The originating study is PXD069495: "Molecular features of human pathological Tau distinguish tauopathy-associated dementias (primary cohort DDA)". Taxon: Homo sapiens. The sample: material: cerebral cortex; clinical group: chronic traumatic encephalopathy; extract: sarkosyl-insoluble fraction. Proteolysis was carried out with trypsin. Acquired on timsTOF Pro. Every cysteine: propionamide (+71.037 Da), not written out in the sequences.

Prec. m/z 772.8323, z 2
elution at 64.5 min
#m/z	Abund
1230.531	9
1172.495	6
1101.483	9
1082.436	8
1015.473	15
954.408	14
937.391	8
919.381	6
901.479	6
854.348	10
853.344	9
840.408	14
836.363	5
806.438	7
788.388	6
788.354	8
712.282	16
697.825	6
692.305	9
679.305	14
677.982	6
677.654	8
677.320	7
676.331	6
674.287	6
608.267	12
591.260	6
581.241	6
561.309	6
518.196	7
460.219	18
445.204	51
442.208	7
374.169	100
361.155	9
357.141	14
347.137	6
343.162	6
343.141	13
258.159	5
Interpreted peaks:
374.169,y4
445.204,y5
608.267,y6
679.305,y7
853.344,y8
361.155,b3
460.219,b4
591.260,b5
692.305,b6
937.391,b8
357.141,y4-17
343.141,b3-18
442.208,b4-18
919.381,b8-18
1082.436,b9-18
347.137,internal-TCA
Shortlist:
#1 SSWVMTCAYAPSGN (confident, 99%)
Calculated monoisotopic mass: 1543.6436 Da
Precursor error: +4.2 ppm
Intensity explained: 60%
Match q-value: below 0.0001
Measured neutral mass: 1543.650 Da
Order not shown by the fragments: S1-W3, P11-N14